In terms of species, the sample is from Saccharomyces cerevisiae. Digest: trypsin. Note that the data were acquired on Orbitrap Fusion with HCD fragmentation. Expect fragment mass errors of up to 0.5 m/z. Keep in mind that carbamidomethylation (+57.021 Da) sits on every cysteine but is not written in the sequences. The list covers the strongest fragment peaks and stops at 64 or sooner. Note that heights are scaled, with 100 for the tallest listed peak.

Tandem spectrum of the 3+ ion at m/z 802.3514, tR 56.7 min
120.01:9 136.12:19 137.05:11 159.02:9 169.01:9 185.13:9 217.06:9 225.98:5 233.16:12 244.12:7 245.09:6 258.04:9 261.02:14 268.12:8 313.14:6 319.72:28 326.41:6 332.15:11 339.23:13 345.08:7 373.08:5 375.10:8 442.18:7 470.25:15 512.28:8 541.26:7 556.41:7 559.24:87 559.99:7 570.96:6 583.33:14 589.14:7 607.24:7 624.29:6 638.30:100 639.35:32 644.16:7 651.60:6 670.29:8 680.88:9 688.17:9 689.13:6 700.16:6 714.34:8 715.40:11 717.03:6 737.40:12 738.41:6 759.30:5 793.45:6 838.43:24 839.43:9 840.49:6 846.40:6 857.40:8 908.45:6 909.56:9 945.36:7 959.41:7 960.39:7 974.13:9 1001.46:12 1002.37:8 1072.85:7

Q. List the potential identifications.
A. EDDGDGVAWDSEQYTVPEVQR[Label:13C(6)15N(4)], 0.99

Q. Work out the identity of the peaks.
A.
imm(Y)	136.12
imm(W)	159.02
y(1)+	185.13
a(2)+	217.06
b(2)+	245.09
y(2)+	313.14
y(5)++	319.72
a(3)+	332.15
y(4)+	541.26
b(6)+	589.14
y(5)+	638.30
y(5)+ M+1	639.35
b(7)-H2O+	670.29
b(7)+	688.17
y(6)+	737.40
y(6)+ M+1	738.41
b(8)+	759.30
y(7)+	838.43
y(7)+ M+1	839.43
b(9)+	945.36
y(8)+	1001.46
y(8)+ M+1	1002.37

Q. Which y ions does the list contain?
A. y1, y2, y4, y5, y6, y7 and y8.